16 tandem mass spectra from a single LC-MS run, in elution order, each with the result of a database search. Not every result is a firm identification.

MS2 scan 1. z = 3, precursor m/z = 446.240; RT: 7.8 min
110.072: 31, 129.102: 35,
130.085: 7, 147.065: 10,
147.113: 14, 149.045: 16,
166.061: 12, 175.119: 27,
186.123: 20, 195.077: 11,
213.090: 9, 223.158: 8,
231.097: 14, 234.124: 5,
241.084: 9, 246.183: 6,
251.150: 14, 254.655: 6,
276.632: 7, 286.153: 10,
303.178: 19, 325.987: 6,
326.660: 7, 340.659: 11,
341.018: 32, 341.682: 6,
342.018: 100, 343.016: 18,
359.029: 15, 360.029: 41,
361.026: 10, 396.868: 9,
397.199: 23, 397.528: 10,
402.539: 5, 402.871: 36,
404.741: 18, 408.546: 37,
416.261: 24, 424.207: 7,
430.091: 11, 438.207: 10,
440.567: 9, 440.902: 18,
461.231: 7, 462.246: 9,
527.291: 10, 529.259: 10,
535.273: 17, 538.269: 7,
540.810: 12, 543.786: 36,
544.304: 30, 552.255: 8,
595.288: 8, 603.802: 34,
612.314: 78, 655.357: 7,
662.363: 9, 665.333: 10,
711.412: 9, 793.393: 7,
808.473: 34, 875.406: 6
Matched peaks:
- 175.119: y1 +R
- 303.178: y2 +Q
- 416.261: y3 +L
- 543.786: y8(2+)
- 612.314: y9(2+) +H
- 408.546: y9(3+)
- 251.150: b2 +LH
- 665.333: b5 +REE
- 793.393: b6 +Q
- 397.199: b6(2+)
- 461.231: b7(2+) +Q
- 286.153: y2-17
- 527.291: y4-17
- 655.357: y5-17
- 535.273: y8-17(2+)
- 603.802: y9-17(2+)
- 223.158: a2
- 440.567: precursor-17(3+)
- 552.255: HREE internal
- 110.072: H immonium
Best hit: LHREEQQLQR (almost certain)
Elemental formula: C55H93N21O18

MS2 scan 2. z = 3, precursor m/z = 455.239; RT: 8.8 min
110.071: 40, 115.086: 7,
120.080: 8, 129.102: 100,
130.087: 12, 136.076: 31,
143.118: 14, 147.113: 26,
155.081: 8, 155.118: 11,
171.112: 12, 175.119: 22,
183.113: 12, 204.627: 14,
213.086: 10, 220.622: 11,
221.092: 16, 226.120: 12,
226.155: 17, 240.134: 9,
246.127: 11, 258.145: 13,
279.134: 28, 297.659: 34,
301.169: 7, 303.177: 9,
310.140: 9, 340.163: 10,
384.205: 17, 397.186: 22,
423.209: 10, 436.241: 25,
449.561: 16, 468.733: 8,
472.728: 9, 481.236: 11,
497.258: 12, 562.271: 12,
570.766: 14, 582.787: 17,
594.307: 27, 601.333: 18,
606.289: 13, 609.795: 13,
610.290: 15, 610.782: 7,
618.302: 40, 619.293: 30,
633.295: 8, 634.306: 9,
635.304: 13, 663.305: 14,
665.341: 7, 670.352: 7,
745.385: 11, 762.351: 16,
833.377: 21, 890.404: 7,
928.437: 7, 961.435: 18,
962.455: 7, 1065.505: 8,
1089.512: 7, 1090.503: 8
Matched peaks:
- 147.113: y1 +K
- 468.733: y7(2+)
- 1065.505: y8 +E
- 582.787: y9(2+) +V
- 618.302: y10(2+) +A
- 481.236: b8(2+)
- 1089.512: b9 +Q
- 129.102: y1-18
- 130.087: y1-17
- 258.145: y2-17
- 609.795: y10-17(2+)
- 183.113: b2-17
- 472.728: b8-17(2+)
- 449.561: precursor-17(3+)
- 120.080: F immonium
Best hit: KAVEDRFDQQK (almost certain)
Elemental formula: C58H94N18O20

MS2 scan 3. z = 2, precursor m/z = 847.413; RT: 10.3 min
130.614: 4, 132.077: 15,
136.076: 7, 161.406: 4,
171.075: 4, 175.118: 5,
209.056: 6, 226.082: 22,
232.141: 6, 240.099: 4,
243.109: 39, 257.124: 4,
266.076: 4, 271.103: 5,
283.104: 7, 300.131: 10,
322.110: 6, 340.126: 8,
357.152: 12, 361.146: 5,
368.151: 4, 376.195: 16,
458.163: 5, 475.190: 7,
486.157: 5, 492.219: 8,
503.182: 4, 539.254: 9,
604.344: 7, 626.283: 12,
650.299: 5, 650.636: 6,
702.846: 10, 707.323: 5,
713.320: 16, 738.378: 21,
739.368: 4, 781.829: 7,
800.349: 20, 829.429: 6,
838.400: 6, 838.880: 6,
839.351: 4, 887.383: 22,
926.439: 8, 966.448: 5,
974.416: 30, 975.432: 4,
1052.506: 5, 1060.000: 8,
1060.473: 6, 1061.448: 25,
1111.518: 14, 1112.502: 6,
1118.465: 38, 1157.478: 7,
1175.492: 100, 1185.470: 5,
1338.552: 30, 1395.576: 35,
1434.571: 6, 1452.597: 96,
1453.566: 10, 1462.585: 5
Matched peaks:
- 738.378: y6
- 257.124: b2 +QQ
- 240.099: b2-17
- 368.151: b3-17
- 839.351: b7-18
- 838.400: precursor-18(2+)
Best hit: QQQQESQVPEEHVK (about even)

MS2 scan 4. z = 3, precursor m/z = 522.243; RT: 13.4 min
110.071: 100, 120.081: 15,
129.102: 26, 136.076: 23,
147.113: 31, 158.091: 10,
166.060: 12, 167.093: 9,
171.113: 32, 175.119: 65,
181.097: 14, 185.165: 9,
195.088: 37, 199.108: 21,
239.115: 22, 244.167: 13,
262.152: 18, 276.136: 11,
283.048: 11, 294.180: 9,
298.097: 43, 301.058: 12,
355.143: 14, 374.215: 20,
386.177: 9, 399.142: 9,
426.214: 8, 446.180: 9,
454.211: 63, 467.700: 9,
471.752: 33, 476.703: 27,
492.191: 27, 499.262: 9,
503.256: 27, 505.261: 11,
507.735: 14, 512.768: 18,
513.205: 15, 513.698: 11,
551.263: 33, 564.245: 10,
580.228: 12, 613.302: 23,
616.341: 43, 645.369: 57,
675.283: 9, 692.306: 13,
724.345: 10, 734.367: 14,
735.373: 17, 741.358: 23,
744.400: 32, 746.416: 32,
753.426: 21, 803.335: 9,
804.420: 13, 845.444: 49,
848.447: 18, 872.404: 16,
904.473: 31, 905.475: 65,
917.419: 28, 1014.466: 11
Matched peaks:
- 147.113: y1 +K
- 564.245: y4 +C[Carbamidomethyl]QE
- 692.306: y5 +Q
- 917.419: y7 +PQ
- 1014.466: y8 +P
- 507.735: y8(2+)
- 355.143: b3 +C[Carbamidomethyl]PP
- 454.211: b4 +V
- 551.263: b5 +P
- 129.102: y1-18
- 675.283: y5-17
- 803.335: y6-17
- 426.214: a4
Best hit: C[Carbamidomethyl]PPVPPPQQC[Carbamidomethyl]QEK (almost certain)
Elemental formula: C66H105N19O21S2

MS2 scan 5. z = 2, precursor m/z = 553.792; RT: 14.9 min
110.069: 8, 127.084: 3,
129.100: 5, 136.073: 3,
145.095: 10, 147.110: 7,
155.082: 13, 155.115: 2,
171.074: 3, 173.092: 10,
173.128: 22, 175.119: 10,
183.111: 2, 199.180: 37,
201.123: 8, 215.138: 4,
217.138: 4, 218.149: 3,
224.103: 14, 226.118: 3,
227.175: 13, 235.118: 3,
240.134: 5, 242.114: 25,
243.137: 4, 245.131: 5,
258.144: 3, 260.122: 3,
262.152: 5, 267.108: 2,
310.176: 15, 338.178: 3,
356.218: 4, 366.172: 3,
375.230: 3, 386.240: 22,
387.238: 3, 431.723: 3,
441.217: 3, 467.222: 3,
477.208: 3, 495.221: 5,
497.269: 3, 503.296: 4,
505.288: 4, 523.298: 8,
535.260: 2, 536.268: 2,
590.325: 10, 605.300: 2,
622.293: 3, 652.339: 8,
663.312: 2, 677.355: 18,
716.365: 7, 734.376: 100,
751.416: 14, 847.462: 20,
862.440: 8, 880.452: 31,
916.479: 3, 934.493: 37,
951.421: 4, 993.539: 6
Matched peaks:
- 175.119: y1 +R
- 262.152: y2 +S
- 375.230: y3 +L
- 503.296: y4 +Q
- 590.325: y5 +S
- 677.355: y6 +S
- 734.376: y7 +G
- 847.462: y8 +L
- 934.493: y9 +S
- 173.092: b2 +AT
- 260.122: b3 +S
- 716.365: y7-18
- 916.479: y9-18
- 155.082: b2-18
- 242.114: b3-18
- 145.095: a2
- 173.128: SL-28 internal
- 183.111: SL-18 internal
- 201.123: SL internal
- 240.134: SLG-18 internal
- 258.144: SLG internal
Best hit: ATSLGSSQLSR (almost certain)
Elemental formula: C44H79N15O18

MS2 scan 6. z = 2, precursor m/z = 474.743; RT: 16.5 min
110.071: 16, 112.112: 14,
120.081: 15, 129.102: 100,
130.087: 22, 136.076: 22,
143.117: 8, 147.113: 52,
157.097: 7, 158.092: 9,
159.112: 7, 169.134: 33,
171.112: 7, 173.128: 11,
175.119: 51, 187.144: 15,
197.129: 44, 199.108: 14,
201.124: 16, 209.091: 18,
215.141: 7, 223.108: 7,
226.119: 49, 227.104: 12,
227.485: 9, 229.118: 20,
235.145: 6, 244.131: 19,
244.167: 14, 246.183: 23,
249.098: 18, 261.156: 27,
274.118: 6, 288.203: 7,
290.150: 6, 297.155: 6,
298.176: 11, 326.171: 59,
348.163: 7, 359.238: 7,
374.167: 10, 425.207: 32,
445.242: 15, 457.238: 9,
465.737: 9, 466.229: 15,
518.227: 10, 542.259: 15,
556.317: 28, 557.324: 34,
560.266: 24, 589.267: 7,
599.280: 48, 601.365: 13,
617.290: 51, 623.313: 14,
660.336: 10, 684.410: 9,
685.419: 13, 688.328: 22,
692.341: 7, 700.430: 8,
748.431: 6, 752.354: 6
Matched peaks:
- 147.113: y1 +K
- 623.313: y5
- 229.118: b2 +DL
- 326.171: b3 +P
- 617.290: b5 +QY
- 129.102: y1-18
- 130.087: y1-17
- 599.280: b5-18
- 201.124: a2
- 298.176: a3
- 465.737: precursor-18(2+)
- 466.229: precursor-17(2+)
- 136.076: Y immonium
Best hit: DLPQYGQK (about even)

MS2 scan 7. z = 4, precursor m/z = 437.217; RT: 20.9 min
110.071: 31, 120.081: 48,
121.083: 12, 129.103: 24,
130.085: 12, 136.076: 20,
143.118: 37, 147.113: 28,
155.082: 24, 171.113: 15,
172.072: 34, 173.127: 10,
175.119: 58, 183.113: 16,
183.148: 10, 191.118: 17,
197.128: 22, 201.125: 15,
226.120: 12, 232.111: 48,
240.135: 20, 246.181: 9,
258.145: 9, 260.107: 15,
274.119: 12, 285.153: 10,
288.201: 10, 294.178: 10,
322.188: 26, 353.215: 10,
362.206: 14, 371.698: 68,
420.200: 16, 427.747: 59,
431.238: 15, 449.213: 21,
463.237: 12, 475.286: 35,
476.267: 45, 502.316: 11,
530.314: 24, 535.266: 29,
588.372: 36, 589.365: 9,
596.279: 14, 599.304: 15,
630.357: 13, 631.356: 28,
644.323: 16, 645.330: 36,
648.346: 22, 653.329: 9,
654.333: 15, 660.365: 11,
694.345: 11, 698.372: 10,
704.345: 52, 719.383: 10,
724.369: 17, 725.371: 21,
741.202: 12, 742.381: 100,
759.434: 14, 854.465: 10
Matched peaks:
- 175.119: y1 +R
- 599.304: y4 +TWH
- 698.372: y5 +V
- 694.345: y12(2+)
- 463.237: y12(3+)
- 260.107: b2 +C[Carbamidomethyl]V
- 232.111: a2
- 110.071: H immonium
Best hit: C[Carbamidomethyl]VVPGQAHAQVTWHR (highly likely)
Elemental formula: C76H116N26O20S

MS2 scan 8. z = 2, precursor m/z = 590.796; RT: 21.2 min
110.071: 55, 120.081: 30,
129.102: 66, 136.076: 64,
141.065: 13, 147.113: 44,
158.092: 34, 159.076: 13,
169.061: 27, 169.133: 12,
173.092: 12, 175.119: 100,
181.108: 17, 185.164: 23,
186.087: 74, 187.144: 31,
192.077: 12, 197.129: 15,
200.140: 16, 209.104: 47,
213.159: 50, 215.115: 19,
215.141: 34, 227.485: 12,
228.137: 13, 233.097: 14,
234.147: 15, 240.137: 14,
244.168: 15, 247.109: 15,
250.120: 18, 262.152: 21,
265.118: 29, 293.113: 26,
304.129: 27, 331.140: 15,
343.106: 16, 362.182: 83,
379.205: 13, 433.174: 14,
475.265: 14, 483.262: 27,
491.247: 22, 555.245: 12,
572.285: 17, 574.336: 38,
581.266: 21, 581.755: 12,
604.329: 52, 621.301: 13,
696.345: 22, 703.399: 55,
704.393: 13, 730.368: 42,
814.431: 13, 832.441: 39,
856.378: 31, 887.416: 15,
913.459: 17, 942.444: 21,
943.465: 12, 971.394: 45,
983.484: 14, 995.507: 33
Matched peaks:
- 147.113: y1 +K
- 491.247: y4 +ESQ
- 604.329: y5 +L
- 703.399: y6 +V
- 832.441: y7 +E
- 995.507: y8 +Y
- 186.087: b2 +AN
- 129.102: y1-18
- 814.431: y7-18
- 169.061: b2-17
- 331.140: b3-18
- 158.092: a2
- 136.076: Y immonium
Best hit: ANYEVLESQK (almost certain)
Elemental formula: C51H81N13O19

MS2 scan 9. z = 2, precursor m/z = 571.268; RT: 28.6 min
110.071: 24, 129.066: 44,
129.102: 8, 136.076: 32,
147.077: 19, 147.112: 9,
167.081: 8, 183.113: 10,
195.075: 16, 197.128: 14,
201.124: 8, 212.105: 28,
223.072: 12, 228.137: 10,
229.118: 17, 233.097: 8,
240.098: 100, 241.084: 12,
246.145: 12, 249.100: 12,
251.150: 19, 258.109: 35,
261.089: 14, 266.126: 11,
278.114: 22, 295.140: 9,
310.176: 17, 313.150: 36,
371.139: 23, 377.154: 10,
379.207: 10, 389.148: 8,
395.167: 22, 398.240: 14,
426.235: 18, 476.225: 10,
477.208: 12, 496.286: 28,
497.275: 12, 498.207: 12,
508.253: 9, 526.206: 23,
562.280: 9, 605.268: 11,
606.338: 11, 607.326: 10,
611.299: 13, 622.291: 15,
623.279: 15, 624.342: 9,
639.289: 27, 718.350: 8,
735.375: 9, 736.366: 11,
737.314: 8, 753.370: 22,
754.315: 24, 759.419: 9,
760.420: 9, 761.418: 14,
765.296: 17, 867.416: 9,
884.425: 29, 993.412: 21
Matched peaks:
- 246.145: y2 +NL
- 496.286: y4 +HL
- 624.342: y5 +Q
- 884.425: y7 +ME
- 258.109: b2 +EQ
- 389.148: b3 +M
- 229.118: y2-17
- 607.326: y5-17
- 735.375: y6-18
- 736.366: y6-17
- 240.098: b2-18
- 241.084: b2-17
- 371.139: b3-18
- 765.296: b6-18
- 993.412: b8-17
- 377.154: EQH-18 internal
- 379.207: QHL internal
- 395.167: EQH internal
- 508.253: EQHL internal
- 526.206: MEQH internal
- 110.071: H immonium
Best hit: EQMEQHLNL (almost certain)
Elemental formula: C47H76N14O17S

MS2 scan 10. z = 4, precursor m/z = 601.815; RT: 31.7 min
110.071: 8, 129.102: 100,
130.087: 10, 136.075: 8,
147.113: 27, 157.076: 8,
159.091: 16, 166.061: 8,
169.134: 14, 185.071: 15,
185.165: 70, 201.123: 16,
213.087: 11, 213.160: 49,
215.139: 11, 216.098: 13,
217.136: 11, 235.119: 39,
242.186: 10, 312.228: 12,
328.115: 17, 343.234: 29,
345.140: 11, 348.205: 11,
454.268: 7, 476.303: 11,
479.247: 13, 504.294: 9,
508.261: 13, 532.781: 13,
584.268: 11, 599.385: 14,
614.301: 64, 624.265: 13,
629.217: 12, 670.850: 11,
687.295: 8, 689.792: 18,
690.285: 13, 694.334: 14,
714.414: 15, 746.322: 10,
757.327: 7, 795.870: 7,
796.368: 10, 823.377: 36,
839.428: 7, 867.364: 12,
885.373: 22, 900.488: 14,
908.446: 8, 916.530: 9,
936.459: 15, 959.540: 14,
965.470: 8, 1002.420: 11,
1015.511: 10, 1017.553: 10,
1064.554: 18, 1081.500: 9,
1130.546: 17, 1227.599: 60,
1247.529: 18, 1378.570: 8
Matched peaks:
- 147.113: y1 +K
- 343.234: y3 +PV
- 599.385: y5 +KQ
- 714.414: y6 +D
- 900.488: y7 +W
- 1015.511: y8 +D
- 508.261: y8(2+)
- 1130.546: y9 +D
- 1227.599: y10 +P
- 614.301: y10(2+)
- 670.850: y11(2+) +L
- 908.446: y15(2+)
- 242.186: b2 +IK
- 476.303: b4 +PH
- 1064.554: b9
- 532.781: b9(2+)
- 129.102: y1-18
- 130.087: y1-17
- 454.268: y4-17
- 328.115: PDD internal
- 345.140: SQE internal
- 348.205: PHL internal
- 629.217: PDDWD internal
- 694.334: PHLMSQ internal
- 110.071: H immonium
- 159.091: W immonium
Best hit: IKPHLMSQELPDDWDKQPVK (almost certain)
Elemental formula: C108H170N28O32S

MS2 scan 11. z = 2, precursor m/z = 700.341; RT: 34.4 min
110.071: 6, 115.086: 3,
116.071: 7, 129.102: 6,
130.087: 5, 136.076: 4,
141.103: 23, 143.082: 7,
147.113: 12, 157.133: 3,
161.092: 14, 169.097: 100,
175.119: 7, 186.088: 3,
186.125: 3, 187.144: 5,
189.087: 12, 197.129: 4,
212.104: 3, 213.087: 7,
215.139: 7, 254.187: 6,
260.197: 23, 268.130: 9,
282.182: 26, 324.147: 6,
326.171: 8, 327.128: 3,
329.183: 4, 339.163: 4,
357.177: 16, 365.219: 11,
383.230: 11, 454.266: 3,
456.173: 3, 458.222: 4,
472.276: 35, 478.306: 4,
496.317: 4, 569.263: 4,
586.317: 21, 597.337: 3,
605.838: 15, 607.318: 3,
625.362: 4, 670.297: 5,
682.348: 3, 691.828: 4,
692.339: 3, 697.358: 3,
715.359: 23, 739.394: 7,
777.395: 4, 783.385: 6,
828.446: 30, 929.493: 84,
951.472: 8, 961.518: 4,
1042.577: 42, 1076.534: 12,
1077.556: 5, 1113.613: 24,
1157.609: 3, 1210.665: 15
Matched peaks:
- 175.119: y1 +R
- 777.395: y6
- 961.518: y8 +AL
- 1076.534: y9 +D
- 324.147: b2 +WH
- 691.828: precursor-17(2+)
- 110.071: H immonium
Best hit: WHDALLLC[Carbamidomethyl]ESR (highly likely)
Elemental formula: C61H94N18O18S
Another precursor seems to contribute: STPAITLENPDIK, 2+, precursor 699.88. Ions: y1 147.113, b2 189.087, y2 260.197, b4 357.177, y4 472.276, y5 586.317, y6 715.359, y7 828.446, y8 929.493, y9 1042.577, y10 1113.613, y11 1210.665

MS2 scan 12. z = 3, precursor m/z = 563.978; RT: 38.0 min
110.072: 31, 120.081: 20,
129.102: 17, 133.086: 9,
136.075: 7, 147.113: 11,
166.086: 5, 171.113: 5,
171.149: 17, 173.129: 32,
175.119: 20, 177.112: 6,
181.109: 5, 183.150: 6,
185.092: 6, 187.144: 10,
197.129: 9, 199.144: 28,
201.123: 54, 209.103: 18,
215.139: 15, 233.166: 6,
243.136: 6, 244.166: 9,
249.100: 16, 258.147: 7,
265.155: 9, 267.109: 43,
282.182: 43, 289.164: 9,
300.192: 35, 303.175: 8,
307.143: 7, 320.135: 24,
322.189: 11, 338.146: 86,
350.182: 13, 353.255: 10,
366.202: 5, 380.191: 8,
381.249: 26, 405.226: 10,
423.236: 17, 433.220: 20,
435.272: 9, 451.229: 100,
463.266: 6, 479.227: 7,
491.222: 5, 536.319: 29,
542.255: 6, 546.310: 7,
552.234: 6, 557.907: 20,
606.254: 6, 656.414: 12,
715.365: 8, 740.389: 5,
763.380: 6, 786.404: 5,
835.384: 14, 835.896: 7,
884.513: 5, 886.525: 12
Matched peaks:
- 147.113: y1 +K
- 715.365: y6
- 786.404: y7 +A
- 740.389: y14(2+)
- 129.102: y1-18
- 258.147: y2-18
- 886.525: b9-18
- 183.150: a2
- 110.072: H immonium
Best hit: LPSLGLHSVAPNIDEK (highly likely)
Elemental formula: C75H124N20O24

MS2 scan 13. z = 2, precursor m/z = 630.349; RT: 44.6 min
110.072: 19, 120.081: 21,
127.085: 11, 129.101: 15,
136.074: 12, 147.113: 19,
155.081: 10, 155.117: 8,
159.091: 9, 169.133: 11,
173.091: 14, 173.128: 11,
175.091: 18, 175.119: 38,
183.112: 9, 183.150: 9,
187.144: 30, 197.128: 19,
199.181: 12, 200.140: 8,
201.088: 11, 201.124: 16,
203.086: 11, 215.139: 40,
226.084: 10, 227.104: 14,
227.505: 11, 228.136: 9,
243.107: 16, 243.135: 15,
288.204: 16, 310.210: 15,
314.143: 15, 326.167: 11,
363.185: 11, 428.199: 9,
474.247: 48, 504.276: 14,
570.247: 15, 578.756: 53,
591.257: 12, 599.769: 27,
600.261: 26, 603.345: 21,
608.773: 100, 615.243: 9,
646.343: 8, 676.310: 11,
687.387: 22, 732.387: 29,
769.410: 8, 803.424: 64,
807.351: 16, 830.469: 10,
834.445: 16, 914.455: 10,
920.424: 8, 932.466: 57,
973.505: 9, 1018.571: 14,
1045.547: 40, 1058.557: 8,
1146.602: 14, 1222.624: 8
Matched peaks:
- 175.119: y1 +R
- 288.204: y2 +L
- 504.276: y4 +SE
- 603.345: y5 +V
- 732.387: y6 +E
- 803.424: y7 +A
- 932.466: y8 +E
- 1045.547: y9 +L
- 1146.602: y10 +T
- 215.139: b2 +LT
- 914.455: y8-18
- 197.128: b2-18
- 310.210: b3-18
- 187.144: a2
Best hit: LTLEAEVSELR (almost certain)
Elemental formula: C54H94N14O20

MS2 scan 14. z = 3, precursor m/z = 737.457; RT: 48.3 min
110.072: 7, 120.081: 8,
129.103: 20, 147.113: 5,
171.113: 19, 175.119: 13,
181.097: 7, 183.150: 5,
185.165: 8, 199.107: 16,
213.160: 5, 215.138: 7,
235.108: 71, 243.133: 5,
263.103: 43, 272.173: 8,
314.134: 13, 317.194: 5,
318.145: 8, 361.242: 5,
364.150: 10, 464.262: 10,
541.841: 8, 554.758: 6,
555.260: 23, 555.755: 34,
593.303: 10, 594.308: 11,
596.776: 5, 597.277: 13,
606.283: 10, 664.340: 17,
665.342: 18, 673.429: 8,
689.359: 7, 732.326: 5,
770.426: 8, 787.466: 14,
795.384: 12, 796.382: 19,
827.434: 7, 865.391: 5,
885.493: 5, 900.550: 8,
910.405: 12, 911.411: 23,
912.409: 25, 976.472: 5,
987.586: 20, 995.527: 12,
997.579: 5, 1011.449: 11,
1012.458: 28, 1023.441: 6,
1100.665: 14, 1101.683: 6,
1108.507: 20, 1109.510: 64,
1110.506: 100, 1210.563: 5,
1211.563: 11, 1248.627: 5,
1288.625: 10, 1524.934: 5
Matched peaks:
- 147.113: y1 +K
- 361.242: y3 +TI
- 673.429: y7
- 787.466: y8 +N
- 900.550: y9 +L
- 987.586: y10 +S
- 1100.665: y11 +I
- 1524.934: y15
- 997.579: b10
- 129.103: y1-18
- 770.426: y8-17
- 541.841: y11-18(2+)
Best hit: KVAGMAKPTLIISLNGGVVTIK (highly likely)
Elemental formula: C100H180N26O27S
Another precursor seems to contribute: DFTPTDMAEFAAR, 2+, precursor 736.33. Ions: y1 175.119, b2 263.103, y3 317.194, b3 364.150, y4 464.262, y5 593.303, y6 664.340, y7 795.384, y8 910.405, y9 1011.449, y10 1108.507

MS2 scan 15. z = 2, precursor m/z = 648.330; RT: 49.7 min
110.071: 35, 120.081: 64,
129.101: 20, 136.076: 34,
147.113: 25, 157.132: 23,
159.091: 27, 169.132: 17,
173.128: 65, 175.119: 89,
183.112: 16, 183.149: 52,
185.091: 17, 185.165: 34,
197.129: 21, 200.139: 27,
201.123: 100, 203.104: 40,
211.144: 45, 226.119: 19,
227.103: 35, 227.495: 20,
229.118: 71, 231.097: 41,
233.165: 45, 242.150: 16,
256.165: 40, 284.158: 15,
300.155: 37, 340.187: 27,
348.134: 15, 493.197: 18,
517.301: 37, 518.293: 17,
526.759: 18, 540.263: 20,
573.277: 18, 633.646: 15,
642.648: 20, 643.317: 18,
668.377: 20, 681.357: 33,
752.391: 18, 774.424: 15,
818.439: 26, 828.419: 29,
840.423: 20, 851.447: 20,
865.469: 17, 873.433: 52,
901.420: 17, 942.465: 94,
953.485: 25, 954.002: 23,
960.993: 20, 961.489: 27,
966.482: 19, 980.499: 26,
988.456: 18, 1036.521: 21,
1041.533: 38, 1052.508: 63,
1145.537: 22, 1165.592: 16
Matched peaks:
- 175.119: y1 +R
- 851.447: y7
- 966.482: y8 +D
- 231.097: b2 +ET
- 203.104: a2
- 120.081: F immonium
Best hit: ETVDSFLDLTR (highly likely)
Elemental formula: C56H90N14O21

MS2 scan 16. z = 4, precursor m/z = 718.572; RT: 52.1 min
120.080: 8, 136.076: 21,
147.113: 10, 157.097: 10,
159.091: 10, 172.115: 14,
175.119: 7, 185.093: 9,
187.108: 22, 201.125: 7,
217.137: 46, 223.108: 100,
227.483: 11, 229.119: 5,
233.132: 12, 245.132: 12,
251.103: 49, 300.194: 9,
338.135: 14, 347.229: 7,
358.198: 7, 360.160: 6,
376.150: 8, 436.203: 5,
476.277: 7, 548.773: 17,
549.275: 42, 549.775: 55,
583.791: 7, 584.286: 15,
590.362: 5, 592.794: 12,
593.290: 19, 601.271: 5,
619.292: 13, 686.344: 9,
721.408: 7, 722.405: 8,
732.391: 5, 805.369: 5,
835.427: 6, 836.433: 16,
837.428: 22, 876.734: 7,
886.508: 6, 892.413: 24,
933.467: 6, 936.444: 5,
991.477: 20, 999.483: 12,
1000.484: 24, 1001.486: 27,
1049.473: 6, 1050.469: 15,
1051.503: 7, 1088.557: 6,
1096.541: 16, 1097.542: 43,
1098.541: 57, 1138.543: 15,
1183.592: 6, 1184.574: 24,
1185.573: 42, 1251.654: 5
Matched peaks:
- 175.119: y1 +R
- 436.203: y3 +TC[Carbamidomethyl]
- 549.275: y4 +L
- 686.344: y5 +H
- 936.444: y7 +SY
- 1050.469: y8 +N
- 1049.473: y16(2+)
- 245.132: b2 +MI
- 360.160: b3 +D
- 217.137: a2
- 136.076: Y immonium
- 159.091: W immonium
Best hit: MIDVDSLTDKEC[Carbamidomethyl]DWLNSYHLTC[Carbamidomethyl]R (highly likely)
Elemental formula: C121H187N33O42S3

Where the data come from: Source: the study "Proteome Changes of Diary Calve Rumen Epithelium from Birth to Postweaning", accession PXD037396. Material from Bos taurus was analysed. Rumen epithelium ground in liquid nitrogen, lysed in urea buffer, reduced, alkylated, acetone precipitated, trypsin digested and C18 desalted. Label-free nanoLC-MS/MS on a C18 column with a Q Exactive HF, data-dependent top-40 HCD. Sample details: strain: Holstein; material: rumen epithelium. The digesting enzyme was trypsin. The instrument was Q Exactive HF, and the fragmentation method was HCD.